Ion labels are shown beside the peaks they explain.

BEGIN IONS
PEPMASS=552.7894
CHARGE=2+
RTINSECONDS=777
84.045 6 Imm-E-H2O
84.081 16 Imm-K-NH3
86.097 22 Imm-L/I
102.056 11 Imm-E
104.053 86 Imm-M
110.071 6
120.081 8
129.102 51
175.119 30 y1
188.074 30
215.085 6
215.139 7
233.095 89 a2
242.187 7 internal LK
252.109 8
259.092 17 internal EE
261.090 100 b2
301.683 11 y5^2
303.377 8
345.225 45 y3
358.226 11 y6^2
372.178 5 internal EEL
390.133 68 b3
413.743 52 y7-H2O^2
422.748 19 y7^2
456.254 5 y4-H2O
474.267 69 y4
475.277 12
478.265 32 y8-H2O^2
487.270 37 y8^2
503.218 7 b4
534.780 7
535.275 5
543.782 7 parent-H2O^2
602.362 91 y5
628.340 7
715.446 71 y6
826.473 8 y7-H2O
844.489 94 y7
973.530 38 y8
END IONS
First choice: MEELKEGLR, probability 99%
Theoretical neutral mass: 1103.5645 Da; Error: -0.2 ppm; Intensity explained: 87%; Bond coverage: 7 of 8; Protein: Leucine-rich repeat flightless-interacting protein 2 (LRRFIP2, Q9Y608)

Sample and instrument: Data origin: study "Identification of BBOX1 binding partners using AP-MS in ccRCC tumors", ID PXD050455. Taxonomy: Homo sapiens. The study tests whether BBOX1, a carnitine-synthesis hydroxylase that is underexpressed in clear cell renal cell carcinoma, acts as a tumor suppressor. HA-tag immunoprecipitation followed by mass spectrometry was run on xenograft tumors grown from ccRCC cells with or without BBOX1 expression, to find BBOX1 binding partners. Digestion: trypsin. The peptide ions were fragmented by HCD; the mass spectrometer was Q Exactive HF.